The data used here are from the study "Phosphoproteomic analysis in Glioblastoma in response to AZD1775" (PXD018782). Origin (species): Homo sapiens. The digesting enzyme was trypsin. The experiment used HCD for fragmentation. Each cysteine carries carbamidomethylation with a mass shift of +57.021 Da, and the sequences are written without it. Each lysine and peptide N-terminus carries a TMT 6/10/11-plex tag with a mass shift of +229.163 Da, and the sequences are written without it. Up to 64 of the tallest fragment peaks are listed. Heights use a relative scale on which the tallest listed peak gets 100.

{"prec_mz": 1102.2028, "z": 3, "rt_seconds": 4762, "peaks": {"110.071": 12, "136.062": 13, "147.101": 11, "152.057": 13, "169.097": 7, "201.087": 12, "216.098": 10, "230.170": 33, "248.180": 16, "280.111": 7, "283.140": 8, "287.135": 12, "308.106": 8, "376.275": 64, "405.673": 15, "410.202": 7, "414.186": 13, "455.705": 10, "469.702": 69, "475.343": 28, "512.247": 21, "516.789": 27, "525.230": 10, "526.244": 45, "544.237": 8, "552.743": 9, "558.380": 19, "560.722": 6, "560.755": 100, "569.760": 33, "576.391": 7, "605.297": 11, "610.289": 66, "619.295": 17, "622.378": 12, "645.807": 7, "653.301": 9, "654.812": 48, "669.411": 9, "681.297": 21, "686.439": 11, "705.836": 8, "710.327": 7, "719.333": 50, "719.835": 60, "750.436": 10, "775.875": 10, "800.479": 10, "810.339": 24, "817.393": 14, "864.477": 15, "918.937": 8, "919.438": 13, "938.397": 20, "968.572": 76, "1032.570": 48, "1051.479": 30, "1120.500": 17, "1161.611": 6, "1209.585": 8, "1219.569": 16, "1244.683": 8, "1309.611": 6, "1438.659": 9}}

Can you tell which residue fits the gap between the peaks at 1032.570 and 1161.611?
Peak-to-peak difference 129.041; matches glutamate (E), residue mass 129.043.

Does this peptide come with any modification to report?
Yes; phosphorylation on Y2 and oxidation on M22.

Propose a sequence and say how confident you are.
* AY[Phospho]HEQLSVAEITNACFEPANQM[Oxidation]VK: firm

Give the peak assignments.
110.071 -> imm H, 169.097 -> int PA, 201.087 -> int AE, 216.098 -> int TN, 230.170 -> whole tag, 280.111 -> int CF-CO, 283.140 -> int PAN, 287.135 -> int TNA, 308.106 -> int CF, 376.275 -> y1, 405.673 -> b4++, 469.702 -> b5++, 475.343 -> y2, 516.789 -> y7++, 526.244 -> b6++, 544.237 -> b2, 558.380 -> y3-CH4SO, 560.755 -> b7-H2O++, 569.760 -> b7++, 610.289 -> b8-H2O++, 619.295 -> b8++, 622.378 -> y3, 645.807 -> b9-H2O++, 653.301 -> a3, 654.812 -> b9++, 681.297 -> b3, 686.439 -> y4-CH4SO, 710.327 -> b10-H2O++, 719.333 -> b10++, 719.835 -> b10++ isotope, 750.436 -> y4, 775.875 -> b11++, 800.479 -> y5-CH4SO, 810.339 -> b4, 817.393 -> b12-H2O++, 864.477 -> y5, 918.937 -> b14++, 919.438 -> b14++ isotope, 938.397 -> b5, 968.572 -> y7-CH4SO, 1032.570 -> y7, 1051.479 -> b6, 1120.500 -> b7-H2O, 1161.611 -> y8, 1219.569 -> b8-H2O, 1244.683 -> y9-CH4SO